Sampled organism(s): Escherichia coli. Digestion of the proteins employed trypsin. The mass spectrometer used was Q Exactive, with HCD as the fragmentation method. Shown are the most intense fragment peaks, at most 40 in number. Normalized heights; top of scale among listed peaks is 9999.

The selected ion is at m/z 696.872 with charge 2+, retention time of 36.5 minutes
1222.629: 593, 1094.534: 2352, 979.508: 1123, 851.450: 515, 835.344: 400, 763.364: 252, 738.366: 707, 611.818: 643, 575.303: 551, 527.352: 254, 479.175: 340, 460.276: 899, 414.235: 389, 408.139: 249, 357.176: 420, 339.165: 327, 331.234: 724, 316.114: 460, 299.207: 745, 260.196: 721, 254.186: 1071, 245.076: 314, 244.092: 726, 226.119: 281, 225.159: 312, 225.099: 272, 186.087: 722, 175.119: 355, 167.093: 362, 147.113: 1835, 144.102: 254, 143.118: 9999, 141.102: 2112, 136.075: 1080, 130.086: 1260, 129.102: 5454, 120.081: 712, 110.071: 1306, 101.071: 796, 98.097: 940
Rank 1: (cam)-LKDGALYDEALK (90%)
Modifications: carbamidomethylation on the N-terminus | Chemical formula: C62H101N15O21 | Monoisotopic mass: 1391.7296 Da | Cleavages seen: 10 of 11 | Source protein: Anaerobic glycerol-3-phosphate dehydrogenase subunit C (glpC, P0A997) | Position in protein: 43-54 | Species: Escherichia coli | Order taken from the database: G4-A5
Explained peaks:
a1+ 143.118
y1-H2O+ 129.102
y10+ 1094.534
y1+ 147.113
y1-NH3+ 130.086
y9+ 979.508
imm(Y) 136.075
y4+ 460.276
b2+ 299.207
int. DGA 244.092
y3+ 331.234
y2+ 260.196
y6+ 738.366
y11++ 611.818
y11+ 1222.629
y5+ 575.303
y7+ 851.450
int. DEA 316.114
int. DGAL 357.176
b3+ 414.235
int. YDEA 479.175
int. DE 245.076
int. YDE 408.139